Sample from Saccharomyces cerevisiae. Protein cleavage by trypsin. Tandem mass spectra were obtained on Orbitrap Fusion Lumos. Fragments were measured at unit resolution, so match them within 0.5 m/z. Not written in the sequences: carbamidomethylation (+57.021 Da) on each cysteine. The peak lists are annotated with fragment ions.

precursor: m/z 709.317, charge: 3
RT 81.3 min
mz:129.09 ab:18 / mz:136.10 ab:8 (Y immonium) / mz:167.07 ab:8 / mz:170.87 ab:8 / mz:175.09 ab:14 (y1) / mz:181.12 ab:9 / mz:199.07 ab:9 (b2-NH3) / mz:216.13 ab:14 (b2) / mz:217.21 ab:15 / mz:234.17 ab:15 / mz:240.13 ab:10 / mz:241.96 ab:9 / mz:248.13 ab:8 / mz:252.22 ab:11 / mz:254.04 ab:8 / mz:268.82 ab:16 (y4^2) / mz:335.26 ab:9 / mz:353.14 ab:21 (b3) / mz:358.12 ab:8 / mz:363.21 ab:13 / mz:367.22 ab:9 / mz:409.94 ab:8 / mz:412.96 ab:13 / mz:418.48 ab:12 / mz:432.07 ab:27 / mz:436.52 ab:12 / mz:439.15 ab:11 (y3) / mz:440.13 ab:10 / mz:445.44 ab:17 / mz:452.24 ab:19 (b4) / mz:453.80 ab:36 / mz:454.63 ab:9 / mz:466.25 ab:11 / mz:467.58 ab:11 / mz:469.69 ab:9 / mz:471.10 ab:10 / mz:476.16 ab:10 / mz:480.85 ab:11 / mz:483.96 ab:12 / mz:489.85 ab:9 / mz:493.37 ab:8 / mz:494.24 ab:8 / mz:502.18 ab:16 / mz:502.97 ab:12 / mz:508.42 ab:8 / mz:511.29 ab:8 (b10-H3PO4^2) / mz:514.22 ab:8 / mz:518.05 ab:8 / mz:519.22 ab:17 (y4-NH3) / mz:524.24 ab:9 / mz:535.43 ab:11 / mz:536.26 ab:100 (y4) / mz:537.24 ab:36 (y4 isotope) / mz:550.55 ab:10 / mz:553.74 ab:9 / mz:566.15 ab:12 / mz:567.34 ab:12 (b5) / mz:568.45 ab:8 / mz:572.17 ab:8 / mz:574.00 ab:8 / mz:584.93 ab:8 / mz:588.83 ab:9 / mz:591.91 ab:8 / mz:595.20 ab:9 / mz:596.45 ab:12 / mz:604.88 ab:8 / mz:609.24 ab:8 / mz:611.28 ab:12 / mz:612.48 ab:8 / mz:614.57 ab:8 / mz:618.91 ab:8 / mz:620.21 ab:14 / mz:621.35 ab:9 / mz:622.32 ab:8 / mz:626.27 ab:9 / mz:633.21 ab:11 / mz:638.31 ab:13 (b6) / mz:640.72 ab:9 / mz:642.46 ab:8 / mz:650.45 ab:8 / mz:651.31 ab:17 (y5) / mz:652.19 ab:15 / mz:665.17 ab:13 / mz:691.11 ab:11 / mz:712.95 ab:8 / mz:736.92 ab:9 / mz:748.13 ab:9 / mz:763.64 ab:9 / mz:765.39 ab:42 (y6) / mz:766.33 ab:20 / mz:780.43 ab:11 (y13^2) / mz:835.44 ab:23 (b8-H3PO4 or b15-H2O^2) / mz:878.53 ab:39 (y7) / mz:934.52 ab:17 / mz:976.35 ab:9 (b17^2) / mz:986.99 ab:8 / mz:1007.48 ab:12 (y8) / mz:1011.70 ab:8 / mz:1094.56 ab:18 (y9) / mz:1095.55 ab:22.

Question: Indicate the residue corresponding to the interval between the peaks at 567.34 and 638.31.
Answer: Between the peaks lies a gap of 70.97, matching alanine (A), for which the residue mass is 71.04.

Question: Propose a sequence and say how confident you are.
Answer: TNHVDAQS[Phospho]VSELNDPTYR (95%)

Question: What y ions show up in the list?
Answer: y1, y3, y4, y5, y6, y7, y8, y9 and y13.